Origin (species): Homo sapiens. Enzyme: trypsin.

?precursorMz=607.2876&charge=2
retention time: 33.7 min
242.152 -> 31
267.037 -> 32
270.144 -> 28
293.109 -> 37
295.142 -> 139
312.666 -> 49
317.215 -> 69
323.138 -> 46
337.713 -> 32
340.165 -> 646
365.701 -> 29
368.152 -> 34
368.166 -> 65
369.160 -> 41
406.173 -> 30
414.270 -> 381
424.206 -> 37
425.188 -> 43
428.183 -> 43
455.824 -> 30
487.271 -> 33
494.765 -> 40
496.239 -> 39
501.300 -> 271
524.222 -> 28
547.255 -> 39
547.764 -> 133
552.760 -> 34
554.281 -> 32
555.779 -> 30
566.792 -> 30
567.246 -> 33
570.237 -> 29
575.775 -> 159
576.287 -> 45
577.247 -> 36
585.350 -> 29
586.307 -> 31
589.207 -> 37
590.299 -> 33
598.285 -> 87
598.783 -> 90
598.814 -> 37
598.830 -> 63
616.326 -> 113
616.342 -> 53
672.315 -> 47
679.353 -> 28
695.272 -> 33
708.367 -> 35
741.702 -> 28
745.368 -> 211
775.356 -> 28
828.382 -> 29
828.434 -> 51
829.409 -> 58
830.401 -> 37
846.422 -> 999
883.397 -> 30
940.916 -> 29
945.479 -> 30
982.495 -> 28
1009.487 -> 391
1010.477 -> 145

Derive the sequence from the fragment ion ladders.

Charge 2+ and m/z 607.2876 put the neutral mass of the precursor at 1212.561 Da.

Starting from water plus a proton (19.018), the y series reads from the C-terminus:
y 317.215: +298.197 = an unresolved gap
y 414.270: +97.055 = P
y 501.300: +87.030 = S
y 616.326: +115.026 = D
y 745.368: +129.042 = E
y 846.422: +101.054 = T
y 1009.487: +163.065 = Y
Whole peptide (MH+) minus the last y ion: 204.08 = F with the terminal +57.02

Result: (cam)-FYTEDSP{298.197}, incomplete where a mass is shown.

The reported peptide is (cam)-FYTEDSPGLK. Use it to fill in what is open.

GLK accounts for the 298.197 gap (calc. 298.200).
Calculated mass 1212.566 Da; observed 1212.561 Da.

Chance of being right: 90%
Peak identities: [(242.15, "y_5-18^2"), (317.22, "y_3"), (340.17, "a_2"), (368.17, "b_2"), (414.27, "y_4"), (496.24, "y_9-18^2"), (501.30, "y_5"), (598.29, "precursor-18^2"), (598.78, "precursor-17^2"), (616.33, "y_6"), (695.27, "b_5-18"), (745.37, "y_7"), (829.41, "y_8-17"), (846.42, "y_8"), (1009.49, "y_9")]